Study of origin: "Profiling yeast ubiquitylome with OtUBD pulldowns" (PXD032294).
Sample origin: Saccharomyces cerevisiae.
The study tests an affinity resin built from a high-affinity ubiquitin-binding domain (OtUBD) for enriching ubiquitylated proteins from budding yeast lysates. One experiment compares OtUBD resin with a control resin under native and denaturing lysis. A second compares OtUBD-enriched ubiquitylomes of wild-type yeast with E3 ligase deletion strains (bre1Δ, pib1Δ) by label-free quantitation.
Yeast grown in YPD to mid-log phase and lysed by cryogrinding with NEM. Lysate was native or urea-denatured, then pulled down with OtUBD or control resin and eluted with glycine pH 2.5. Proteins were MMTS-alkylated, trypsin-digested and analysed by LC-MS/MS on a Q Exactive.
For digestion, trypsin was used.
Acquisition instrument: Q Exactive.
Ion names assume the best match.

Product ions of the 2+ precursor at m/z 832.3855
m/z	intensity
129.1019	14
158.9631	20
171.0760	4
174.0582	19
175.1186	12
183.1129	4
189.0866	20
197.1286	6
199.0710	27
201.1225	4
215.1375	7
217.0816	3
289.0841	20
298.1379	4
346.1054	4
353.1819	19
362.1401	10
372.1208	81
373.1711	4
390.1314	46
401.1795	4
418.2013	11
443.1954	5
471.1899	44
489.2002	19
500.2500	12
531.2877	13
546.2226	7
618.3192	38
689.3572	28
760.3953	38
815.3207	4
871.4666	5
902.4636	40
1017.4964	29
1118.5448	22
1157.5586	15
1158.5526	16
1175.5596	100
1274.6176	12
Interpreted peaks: 175.1186 -> y1, 418.2013 -> y3, 531.2877 -> y4, 618.3192 -> y5, 689.3572 -> y6, 760.3953 -> y7, 902.4636 -> y9, 1017.4964 -> y10, 1118.5448 -> y11, 1175.5596 -> y12, 1274.6176 -> y13, 174.0582 -> b1, 289.0841 -> b2, 390.1314 -> b3, 489.2002 -> b4, 546.2226 -> b5, 401.1795 -> y3-NH3, 500.2500 -> y10-H2O^2, 1157.5586 -> y12-H2O, 372.1208 -> b3-H2O, 471.1899 -> b4-H2O, 815.3207 -> b8-H2O, 362.1401 -> a3, 183.1129 -> internal TV-H2O, 189.0866 -> internal DT-CO, 199.0710 -> internal DT-H2O, 201.1225 -> internal TV, 217.0816 -> internal DT, 373.1711 -> internal DTVG, 1158.5526 -> y12-H2O+i
Putative peptide: (ac)-MDTVGTDAAAASINER 0.99
PTMs: acetylation on the N-terminus
Calculated mass: 1662.7519 Da
Matched intensity: 89%
Species: Saccharomyces cerevisiae